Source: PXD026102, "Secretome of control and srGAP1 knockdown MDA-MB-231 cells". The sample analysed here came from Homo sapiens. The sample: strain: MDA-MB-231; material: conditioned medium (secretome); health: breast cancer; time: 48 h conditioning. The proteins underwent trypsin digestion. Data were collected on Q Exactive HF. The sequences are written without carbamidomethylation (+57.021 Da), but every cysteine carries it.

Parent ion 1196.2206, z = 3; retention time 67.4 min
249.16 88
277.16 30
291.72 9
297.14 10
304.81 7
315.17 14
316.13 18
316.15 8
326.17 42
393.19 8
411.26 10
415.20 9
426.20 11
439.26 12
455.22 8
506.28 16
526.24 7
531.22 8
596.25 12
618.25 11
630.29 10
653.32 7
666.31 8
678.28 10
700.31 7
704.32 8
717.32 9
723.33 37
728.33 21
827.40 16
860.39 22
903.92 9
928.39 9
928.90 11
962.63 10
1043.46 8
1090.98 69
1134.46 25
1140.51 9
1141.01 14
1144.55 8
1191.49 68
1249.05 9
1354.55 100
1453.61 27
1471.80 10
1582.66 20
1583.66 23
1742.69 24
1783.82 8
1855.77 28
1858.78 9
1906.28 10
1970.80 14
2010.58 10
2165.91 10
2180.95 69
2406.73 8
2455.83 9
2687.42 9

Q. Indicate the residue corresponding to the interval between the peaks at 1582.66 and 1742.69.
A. The difference is 160.03, which corresponds to cysteine (C) with carbamidomethylation, residue mass 160.03.

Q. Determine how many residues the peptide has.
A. Length: 31 residues.

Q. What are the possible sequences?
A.
1. LYVSSQWEVSQVPLDLCEVYGGGCHGCLMSR, 0.99

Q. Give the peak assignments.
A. 249.16: a2; 277.16: b2; 315.17: int(VSQ); 316.13: int(WE); 316.15: int(EVS); 326.17: int(PLD); 393.19: y3; 415.20: int(WEV); 439.26: int(PLDL); 506.28: y4; 531.22: int(SQWE); 596.25: y11 2+; 666.31: y5; 723.33: y6; 728.33: int(PLDLCE); 860.39: y7; 928.39: y16 2+; 928.90: y16 2+ 13C; 1090.98: y19 2+; 1134.46: y10; 1140.51: y20 2+; 1141.01: y20 2+ 13C; 1191.49: y11; 1354.55: y12; 1453.61: y13; 1582.66: y14; 1583.66: y14 13C; 1742.69: y15; 1855.77: y16; 1970.80: y17; 2180.95: y19

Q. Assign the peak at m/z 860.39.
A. m/z 860.39 is labelled y7, which refers to the last 7 residues (HGCLMSR), charge 1+.

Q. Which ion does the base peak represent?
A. That's y12 at m/z 1354.55, in other words the last 12 residues (YGGGCHGCLMSR), charge 1+.